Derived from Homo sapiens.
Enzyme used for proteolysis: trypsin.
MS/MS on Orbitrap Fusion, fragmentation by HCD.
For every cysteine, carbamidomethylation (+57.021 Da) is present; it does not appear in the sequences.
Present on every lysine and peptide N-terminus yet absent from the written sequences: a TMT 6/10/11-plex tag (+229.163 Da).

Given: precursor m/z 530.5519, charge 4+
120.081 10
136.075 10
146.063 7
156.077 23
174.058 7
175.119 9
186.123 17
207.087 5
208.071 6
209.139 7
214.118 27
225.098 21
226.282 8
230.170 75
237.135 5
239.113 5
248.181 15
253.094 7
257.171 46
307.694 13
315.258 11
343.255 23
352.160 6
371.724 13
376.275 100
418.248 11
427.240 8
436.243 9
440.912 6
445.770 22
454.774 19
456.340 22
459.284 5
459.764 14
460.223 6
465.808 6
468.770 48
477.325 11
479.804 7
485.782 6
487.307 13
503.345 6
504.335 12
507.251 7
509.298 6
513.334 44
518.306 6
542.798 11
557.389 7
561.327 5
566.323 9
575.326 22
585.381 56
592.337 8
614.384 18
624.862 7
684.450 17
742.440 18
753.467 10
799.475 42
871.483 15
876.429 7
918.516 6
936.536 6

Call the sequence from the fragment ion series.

Since the precursor at m/z 530.5519 has charge 4+, its neutral mass is 2118.178 Da.

Starting from water plus a proton (19.018), the y series reads from the C-terminus:
y1 376.275: +357.257 = K(+229.16)
y2 513.334: +137.059 = H
y3 614.384: +101.050 = T
y(n) 742.440: +128.056 = a mass that would fit Q, or A + G
y(n) 871.483: +129.043 = E
Spacing between the final y ion and MH+: 1247.70 = a gap of unknown composition

The b ladder begins at 1.007 (a proton) and is read from the N-terminus:
b1 343.255: +342.248 = L/I with the terminal +229.16
b2 456.340: +113.085 = L/I
b3 585.381: +129.041 = E
b4 684.450: +99.069 = V
b5 799.475: +115.025 = a mass that would fit D
b6 936.536: +137.061 = H

Between the cleavages of b 936.536 and y 871.483, by the precursor mass: 312.17 = a gap of unknown composition

Result: LLEV<gap 115.025>H<gap 312.17>E<gap 128.056>THK, incomplete where a mass is shown. L stands for leucine or isoleucine, which have the same mass.

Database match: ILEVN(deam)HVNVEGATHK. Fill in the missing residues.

The gap of 115.025 is N(deam), calculated 115.027.
The gap of 312.17 is VNV, calculated 312.180.
The gap of 128.056 is GA, calculated 128.059.
Whole peptide: calculated 2118.184 Da, measured 2118.178.

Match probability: 99%
Fragment assignments: 186.123 = int. VN-CO, 209.139 = int. HV-CO, 214.118 = int. VN, 225.098 = int. N(deam)H-CO, 230.170 = intact tag, 237.135 = int. HV, 239.113 = int. TH, 253.094 = int. N(deam)H, 257.171 = y2^2, 307.694 = y3^2, 315.258 = a1, 343.255 = b1, 352.160 = int. VN(deam)H, 371.724 = y5^2, 376.275 = y1, 427.240 = y6-H2O^2, 436.243 = y6^2, 440.912 = y10^3, 456.340 = b2, 459.764 = b6-H2O^2, 468.770 = b6^2, 485.782 = y7^2, 509.298 = b7-H2O^2, 513.334 = y2, 518.306 = b7^2, 542.798 = y8^2, 557.389 = a3, 566.323 = b8-H2O^2, 575.326 = b8^2, 585.381 = b3, 592.337 = y9^2, 614.384 = y3, 624.862 = b9^2, 684.450 = b4, 742.440 = y5, 799.475 = b5, 871.483 = y6, 918.516 = b6-H2O, 936.536 = b6